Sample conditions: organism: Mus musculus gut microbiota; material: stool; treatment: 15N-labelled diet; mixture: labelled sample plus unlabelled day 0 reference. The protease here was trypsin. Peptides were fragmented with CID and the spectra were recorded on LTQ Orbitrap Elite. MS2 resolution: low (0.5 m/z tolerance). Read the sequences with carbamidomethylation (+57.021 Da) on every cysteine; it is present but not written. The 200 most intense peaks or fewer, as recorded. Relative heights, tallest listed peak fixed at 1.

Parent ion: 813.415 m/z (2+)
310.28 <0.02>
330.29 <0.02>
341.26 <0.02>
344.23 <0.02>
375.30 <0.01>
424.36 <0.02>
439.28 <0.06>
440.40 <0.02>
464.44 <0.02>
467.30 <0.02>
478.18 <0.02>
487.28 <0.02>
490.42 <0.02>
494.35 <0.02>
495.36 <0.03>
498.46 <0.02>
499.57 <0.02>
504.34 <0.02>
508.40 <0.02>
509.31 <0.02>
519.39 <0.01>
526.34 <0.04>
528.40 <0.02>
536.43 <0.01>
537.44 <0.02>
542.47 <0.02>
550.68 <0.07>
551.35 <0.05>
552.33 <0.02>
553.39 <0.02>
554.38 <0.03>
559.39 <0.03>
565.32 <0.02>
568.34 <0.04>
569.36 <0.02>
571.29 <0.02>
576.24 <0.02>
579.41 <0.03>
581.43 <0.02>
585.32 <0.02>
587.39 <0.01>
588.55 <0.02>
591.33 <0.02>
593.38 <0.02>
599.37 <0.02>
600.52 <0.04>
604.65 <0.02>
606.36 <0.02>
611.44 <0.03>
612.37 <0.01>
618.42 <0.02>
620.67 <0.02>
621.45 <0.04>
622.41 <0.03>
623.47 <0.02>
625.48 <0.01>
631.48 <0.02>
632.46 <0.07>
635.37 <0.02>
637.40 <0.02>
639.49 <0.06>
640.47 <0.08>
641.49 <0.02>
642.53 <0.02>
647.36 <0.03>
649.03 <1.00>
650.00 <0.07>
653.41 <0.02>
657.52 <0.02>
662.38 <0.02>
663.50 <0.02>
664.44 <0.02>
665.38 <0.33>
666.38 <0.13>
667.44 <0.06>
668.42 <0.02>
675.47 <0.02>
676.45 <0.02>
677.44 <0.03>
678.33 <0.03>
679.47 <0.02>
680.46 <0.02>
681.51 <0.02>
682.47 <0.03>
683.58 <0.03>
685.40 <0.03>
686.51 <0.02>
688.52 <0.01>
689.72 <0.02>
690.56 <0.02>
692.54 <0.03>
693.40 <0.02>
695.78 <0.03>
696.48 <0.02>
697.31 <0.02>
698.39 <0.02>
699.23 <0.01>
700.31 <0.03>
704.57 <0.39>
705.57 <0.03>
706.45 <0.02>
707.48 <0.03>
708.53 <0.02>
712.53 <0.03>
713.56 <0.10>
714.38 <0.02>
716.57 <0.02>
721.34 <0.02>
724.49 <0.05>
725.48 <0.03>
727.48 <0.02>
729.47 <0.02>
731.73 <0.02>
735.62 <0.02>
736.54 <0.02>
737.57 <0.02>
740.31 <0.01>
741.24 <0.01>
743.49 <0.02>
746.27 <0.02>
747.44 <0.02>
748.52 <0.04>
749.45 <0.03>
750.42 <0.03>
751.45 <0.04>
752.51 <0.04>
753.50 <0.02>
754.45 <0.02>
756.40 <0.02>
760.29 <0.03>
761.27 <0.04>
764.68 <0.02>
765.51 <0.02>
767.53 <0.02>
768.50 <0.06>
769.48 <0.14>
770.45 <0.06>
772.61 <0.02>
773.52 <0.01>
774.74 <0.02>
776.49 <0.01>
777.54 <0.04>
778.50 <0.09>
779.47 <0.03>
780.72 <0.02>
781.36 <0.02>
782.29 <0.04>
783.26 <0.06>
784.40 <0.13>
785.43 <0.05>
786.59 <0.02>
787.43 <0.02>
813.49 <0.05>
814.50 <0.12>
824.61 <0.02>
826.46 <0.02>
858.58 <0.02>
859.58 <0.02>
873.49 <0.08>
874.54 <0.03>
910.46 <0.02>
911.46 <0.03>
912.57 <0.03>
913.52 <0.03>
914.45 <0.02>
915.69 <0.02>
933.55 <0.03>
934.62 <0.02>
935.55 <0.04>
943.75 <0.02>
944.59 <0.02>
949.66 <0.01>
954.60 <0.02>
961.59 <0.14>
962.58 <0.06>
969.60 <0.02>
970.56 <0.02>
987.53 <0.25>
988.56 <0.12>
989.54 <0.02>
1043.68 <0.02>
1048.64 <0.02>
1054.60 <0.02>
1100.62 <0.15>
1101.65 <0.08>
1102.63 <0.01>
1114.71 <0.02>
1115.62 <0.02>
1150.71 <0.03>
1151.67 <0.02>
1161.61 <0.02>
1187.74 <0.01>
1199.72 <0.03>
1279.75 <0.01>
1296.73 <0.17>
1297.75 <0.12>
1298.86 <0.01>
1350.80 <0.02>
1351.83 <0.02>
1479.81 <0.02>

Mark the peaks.
439.28  y3 +YEK
568.34  y4 +E
665.38  y5 +P
873.49  y7 +AH
987.53  y8 +N
1100.62  y9 +I
1199.72  y10 +V
1296.73  y11 +P
649.03  y11^2
713.56  y12^2 +E
526.34  b5
639.49  b6 +I
961.59  b9 +NAH
647.36  y5-18
784.40  y6-18
704.57  y12-18^2
508.40  b5-18
621.45  b6-18
736.54  b7-17
944.59  b9-17
498.46  a5
611.44  a6
440.40  y3 isotope
569.36  y4 isotope
666.38  y5 isotope
874.54  y7 isotope
962.58  b9 isotope
988.56  y8 isotope
1101.65  y9 isotope
1297.75  y11 isotope

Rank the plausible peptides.
1. SLEPVINAHPEYEK 99%